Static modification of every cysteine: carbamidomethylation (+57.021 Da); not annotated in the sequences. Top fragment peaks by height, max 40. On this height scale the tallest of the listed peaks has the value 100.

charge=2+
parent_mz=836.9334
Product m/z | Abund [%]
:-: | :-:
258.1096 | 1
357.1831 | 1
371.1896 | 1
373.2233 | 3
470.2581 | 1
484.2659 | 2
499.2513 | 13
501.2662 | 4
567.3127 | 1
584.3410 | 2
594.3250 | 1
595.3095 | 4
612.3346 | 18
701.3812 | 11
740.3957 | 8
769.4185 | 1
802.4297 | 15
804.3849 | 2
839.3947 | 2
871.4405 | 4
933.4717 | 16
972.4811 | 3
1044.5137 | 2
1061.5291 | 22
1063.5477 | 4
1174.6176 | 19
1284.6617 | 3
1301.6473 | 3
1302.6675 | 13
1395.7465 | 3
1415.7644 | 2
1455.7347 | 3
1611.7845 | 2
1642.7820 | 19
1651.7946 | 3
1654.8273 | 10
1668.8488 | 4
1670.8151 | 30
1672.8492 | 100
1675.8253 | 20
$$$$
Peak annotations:
b3	258.11
b4	371.19
int(DLQI)	470.26
b5	499.25
y4	501.27
a6	584.34
b6-18	594.33
b6-17	595.31
b6	612.33
y5	701.38
b7	740.40
y6	802.43
b8	871.44
y7	933.47
b9	972.48
y8-17	1044.51
y8	1061.53
y9	1174.62
y10-18	1284.66
b11	1301.65
y10	1302.67
y11	1415.76
p	1672.85
Peptide matches:
1) AADLQIQMTK[Lactyl]EPQK [75%]
2) other [25%]
Measured neutral mass: 1671.852 Da

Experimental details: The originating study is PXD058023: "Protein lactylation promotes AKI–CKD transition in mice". Material from Mus musculus was analysed. Sample conditions: material: kidney. Digestion: trypsin. Data acquired on timsTOF Pro. Where isotope peaks gave a fragment's charge, it was converted to its singly charged m/z.